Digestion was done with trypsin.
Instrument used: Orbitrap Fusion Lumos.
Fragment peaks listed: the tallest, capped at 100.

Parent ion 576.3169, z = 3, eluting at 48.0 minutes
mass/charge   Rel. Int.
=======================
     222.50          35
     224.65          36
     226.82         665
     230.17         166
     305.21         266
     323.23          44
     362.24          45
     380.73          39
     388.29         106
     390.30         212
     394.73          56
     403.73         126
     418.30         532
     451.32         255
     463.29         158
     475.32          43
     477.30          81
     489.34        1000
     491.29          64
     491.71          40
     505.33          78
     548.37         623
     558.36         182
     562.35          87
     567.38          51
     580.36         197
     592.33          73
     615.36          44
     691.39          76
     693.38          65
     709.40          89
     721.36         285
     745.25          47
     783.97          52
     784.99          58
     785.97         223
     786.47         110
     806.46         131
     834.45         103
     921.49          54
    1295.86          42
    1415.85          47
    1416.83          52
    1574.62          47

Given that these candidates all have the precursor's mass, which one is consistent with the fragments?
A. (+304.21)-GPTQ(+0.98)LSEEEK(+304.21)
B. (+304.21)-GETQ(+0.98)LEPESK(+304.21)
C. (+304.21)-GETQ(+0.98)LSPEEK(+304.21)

Best fit: C

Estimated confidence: 98%
Labelled peaks:
| m/z | ion |
|---|---|
| 451.32 | y1+ |
| 580.36 | y2+ |
| 709.40 | y3+ |
| 806.46 | y4+ |
| 403.73 | y4++ |
| 362.24 | b1+ |
| 592.33 | b3+ |
| 721.36 | b4+ |
| 834.45 | b5+ |
| 921.49 | b6+ |
| 562.35 | y2-H2O+ |
| 691.39 | y3-H2O+ |
| 394.73 | y4-H2O++ |
| 463.29 | a2+ |
| 693.38 | a4+ |
| 305.21 | tag ion |